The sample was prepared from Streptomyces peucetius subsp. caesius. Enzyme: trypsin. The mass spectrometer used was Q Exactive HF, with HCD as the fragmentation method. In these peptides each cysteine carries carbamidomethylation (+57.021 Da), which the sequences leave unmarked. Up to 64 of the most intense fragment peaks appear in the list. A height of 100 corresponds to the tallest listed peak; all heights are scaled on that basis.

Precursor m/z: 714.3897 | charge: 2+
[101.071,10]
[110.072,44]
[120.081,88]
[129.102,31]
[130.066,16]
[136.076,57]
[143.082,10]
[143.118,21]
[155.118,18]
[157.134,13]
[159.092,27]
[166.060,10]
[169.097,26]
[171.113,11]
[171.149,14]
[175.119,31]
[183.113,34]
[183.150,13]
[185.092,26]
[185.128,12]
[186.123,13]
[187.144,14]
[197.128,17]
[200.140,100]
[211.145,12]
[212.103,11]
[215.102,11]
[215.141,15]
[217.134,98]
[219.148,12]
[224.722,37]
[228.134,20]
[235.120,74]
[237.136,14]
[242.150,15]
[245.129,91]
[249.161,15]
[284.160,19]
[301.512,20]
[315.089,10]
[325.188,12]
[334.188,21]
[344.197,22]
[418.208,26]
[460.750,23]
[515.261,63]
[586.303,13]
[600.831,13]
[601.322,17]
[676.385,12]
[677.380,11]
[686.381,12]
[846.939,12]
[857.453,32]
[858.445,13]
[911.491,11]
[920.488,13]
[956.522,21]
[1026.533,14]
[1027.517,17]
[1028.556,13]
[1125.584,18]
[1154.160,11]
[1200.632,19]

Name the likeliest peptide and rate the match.
NLPFVGTLAPHVY, probability 99%

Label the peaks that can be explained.
110.072 (imm. H), 120.081 (imm. F), 136.076 (imm. Y), 200.140 (a2), 228.134 (b2), 325.188 (b3), 334.188 (int PHV), 344.197 (int PFV), 418.208 (y3), 515.261 (y4), 586.303 (y5), 600.831 (y11++), 857.453 (y8), 956.522 (y9), 1200.632 (y11)

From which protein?
Hypoxanthine phosphoribosyltransferase (hpt, A0ABY6IHT0), residues 165 to 177.

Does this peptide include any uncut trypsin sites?
Missed sites: 0.

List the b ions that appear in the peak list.
b2 and b3.